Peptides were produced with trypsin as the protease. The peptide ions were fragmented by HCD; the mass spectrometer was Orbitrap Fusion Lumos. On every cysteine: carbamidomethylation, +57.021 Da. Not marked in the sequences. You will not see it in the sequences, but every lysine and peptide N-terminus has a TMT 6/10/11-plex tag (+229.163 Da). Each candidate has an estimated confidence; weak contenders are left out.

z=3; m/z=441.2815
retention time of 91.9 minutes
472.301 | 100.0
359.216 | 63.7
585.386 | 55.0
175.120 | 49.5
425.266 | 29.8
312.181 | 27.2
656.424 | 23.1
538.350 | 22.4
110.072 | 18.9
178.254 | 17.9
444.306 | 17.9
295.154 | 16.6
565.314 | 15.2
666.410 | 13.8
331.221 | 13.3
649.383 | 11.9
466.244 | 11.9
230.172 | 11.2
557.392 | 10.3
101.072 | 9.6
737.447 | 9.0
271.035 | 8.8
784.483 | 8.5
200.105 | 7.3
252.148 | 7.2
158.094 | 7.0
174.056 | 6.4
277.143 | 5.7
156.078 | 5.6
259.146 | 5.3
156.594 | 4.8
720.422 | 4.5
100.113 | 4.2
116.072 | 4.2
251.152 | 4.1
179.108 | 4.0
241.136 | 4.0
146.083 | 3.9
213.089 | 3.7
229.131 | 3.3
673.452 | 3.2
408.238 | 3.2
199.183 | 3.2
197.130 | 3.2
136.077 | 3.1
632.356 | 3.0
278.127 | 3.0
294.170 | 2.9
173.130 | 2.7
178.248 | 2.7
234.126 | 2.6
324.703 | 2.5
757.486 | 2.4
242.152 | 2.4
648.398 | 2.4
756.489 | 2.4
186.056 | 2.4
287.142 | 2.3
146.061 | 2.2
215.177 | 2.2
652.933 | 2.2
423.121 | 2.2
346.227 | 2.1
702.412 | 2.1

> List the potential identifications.
ELIAQLIHR (firm)

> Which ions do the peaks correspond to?
472.301 b2
359.216 b1
585.386 b3
175.120 y1
425.266 y3
312.181 y2
656.424 b4
538.350 y4
110.072 imm H
444.306 a2
295.154 y2-NH3
666.410 y5
331.221 a1
649.383 y5-NH3
230.172 tag ion
557.392 a3
101.072 imm Q
737.447 y6
784.483 b5
200.105 AQ internal
158.094 y1-NH3
156.594 y2^2
720.422 y6-NH3
251.152 IH internal
408.238 y3-NH3
294.170 y2-H2O
242.152 QL internal
756.489 a5

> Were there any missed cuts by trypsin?
The peptide contains none.

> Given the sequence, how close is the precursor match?
Error +11.0 ppm vs. calculated m/z 441.2766.

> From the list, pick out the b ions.
b1, b2, b3, b4 and b5.